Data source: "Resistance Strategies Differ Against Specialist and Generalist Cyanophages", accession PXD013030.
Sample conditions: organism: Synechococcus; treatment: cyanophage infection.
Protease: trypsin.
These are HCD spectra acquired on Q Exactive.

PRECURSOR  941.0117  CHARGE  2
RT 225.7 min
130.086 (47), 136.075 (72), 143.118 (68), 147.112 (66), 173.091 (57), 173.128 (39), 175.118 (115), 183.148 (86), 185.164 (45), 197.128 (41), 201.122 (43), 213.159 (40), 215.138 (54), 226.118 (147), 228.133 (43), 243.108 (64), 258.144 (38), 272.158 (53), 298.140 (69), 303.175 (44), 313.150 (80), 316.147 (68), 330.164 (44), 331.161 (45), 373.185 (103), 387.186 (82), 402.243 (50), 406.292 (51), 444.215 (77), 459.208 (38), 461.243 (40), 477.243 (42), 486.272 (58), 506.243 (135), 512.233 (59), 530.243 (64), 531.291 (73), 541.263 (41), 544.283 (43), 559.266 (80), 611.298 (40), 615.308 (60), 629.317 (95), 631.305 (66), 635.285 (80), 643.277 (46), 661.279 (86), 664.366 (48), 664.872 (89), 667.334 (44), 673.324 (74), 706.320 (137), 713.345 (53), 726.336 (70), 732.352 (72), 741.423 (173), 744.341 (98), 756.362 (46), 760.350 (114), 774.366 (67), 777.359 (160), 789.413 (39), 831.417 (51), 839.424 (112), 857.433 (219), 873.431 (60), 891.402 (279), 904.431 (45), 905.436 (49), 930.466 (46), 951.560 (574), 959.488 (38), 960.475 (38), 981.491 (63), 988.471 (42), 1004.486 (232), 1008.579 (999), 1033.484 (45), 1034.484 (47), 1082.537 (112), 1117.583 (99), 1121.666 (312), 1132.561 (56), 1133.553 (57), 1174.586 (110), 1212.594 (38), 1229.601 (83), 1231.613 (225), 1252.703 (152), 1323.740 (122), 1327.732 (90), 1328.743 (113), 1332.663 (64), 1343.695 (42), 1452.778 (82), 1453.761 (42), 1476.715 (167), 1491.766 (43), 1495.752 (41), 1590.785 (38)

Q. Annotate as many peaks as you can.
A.
| m/z | ion |
|---|---|
| 1008.579 | y9 |
| 951.560 | y8 |
| 1121.666 | y10 |
| 741.423 | y6 |
| 1252.703 | y11 |
| 1323.740 | y12 |
| 175.118 | y1 |
| 760.350 | b7 |
| 629.317 | b6 |
| 1452.778 | y13 |
| 531.291 | y4 |
| 732.352 | a7 |
| 298.140 | b3-H2O |
| 316.147 | b3 |
| 873.431 | b8 |
| 402.243 | y3 |
| 930.466 | b9 |
| 330.164 | int(SEI) |
| 303.175 | y2 |
| 611.298 | b6-H2O |
| 459.208 | int(SEIE) |

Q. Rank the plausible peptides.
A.
1. VSEIEAMLGPLPLEVQR (confidence 99%)

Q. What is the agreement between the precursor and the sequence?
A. Calculated m/z 941.0111 implies an error of +0.6 ppm.